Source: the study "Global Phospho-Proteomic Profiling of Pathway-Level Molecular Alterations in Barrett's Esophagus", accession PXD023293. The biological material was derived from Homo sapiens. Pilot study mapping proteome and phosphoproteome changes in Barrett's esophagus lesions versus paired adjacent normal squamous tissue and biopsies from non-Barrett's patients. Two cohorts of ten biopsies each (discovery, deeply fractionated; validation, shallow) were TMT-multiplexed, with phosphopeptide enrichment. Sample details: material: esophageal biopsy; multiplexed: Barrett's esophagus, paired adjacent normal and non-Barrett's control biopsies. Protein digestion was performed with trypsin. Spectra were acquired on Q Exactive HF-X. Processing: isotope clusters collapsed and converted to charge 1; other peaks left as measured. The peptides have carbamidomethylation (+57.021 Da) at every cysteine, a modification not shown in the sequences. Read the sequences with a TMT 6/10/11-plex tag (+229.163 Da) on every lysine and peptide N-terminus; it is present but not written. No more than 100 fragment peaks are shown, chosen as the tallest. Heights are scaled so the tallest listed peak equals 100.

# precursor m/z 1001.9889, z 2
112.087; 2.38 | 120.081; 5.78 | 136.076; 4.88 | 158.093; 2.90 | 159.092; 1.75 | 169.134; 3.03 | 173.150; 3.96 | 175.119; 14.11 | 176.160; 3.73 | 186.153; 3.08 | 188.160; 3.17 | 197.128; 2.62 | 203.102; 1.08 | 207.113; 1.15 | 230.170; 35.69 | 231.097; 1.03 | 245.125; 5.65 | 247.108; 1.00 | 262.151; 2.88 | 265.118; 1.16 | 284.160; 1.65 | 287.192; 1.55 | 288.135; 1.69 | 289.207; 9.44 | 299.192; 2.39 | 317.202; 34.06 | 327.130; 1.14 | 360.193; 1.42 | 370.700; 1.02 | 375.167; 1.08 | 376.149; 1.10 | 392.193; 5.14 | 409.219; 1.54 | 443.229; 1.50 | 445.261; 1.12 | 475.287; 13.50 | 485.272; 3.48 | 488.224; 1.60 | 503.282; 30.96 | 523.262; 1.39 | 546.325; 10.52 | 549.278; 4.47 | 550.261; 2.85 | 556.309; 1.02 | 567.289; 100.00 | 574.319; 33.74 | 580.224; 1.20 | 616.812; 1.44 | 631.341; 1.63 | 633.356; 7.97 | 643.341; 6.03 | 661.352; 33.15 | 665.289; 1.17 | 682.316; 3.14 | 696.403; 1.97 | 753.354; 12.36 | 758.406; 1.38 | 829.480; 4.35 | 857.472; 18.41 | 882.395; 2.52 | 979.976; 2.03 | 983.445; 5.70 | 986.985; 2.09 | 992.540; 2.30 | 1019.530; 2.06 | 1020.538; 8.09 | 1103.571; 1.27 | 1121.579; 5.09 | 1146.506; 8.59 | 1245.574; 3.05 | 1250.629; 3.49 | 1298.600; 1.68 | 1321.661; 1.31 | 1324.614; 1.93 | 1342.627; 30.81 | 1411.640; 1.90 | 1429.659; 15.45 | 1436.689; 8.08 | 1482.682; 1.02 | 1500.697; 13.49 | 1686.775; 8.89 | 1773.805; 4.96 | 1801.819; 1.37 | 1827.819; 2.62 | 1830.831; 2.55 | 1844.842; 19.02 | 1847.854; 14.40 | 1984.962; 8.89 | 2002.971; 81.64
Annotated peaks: 112.09 = immonium R-17, 120.08 = immonium F, 136.08 = immonium Y, 158.09 = y(1)-17, 159.09 = immonium W, 169.13 = internal PV-28, 175.12 = y(1), 197.13 = internal PV, 203.10 = internal TE-28, 230.17 = tag ion, 231.10 = internal TE, 245.13 = y(2)-17, 247.11 = internal YT-18, 262.15 = y(2), 265.12 = internal YT, 284.16 = internal SPV, 289.21 = a(1), 317.20 = b(1), 360.19 = internal PVY, 392.19 = y(3)-17, 409.22 = y(3), 475.29 = a(2), 485.27 = b(2)-18, 503.28 = b(2), 546.33 = a(3), 549.28 = y(5)-18, 550.26 = y(5)-17, 556.31 = b(3)-18, 567.29 = y(5), 574.32 = b(3), 633.36 = a(4), 643.34 = b(4)-18, 661.35 = b(4), 665.29 = y(6)-17, 682.32 = y(6), 753.35 = y(7), 758.41 = b(5), 829.48 = a(6), 857.47 = b(6), 882.40 = y(8), 983.45 = y(9), 992.54 = a(7), 1020.54 = b(7), 1103.57 = b(8)-18, 1121.58 = b(8), 1146.51 = y(10), 1245.57 = y(11), 1250.63 = b(9), 1321.66 = b(10), 1324.61 = y(12)-18, 1342.63 = y(12), 1411.64 = y(13)-18, 1429.66 = y(13), 1436.69 = b(11), 1482.68 = y(14)-18, 1500.70 = y(14), 1686.78 = y(15), 2002.97 = parent
Peptide call: SWASPVYTEADGTFSR (99%)
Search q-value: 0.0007
Measured neutral mass: 2001.963 Da
Order not shown by the fragments: G12-T13